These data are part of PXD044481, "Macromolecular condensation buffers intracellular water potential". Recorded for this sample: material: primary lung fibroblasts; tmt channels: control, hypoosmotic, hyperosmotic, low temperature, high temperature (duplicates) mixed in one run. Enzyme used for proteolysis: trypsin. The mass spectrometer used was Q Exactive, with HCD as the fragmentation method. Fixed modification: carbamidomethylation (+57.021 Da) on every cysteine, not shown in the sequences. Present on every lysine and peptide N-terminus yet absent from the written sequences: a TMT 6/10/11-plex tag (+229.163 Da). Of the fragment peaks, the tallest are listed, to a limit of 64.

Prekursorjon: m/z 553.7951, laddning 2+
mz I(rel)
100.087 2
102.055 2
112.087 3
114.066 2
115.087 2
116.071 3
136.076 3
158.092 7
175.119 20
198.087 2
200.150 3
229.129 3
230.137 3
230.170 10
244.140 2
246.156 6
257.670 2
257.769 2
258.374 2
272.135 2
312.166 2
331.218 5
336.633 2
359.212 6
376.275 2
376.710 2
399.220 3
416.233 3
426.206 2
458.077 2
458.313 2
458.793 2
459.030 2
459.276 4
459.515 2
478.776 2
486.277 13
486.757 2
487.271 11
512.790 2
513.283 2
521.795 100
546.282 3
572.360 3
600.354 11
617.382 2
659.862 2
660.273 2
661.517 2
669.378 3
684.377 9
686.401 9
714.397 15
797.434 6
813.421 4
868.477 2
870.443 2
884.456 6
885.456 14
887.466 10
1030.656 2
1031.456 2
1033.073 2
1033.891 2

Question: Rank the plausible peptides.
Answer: EGALNM[+15.9949]AR
P(correct): 0.99

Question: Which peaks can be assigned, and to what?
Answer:
175.119  y1+
246.156  y2+
359.212  b1+
416.233  b2+
487.271  b3+
600.354  b4+
714.397  b5+
158.092  y1-NH3+
229.129  y2-NH3+
684.377  y7-CH4SO+
797.434  b6-CH4SO+
868.477  b7-CH4SO+
331.218  a1+
459.276  a3+
572.360  a4+
686.401  a5+
521.795  precursor-CH4SO++
102.055  immonium E
112.087  immonium R-NH3
230.170  intact tag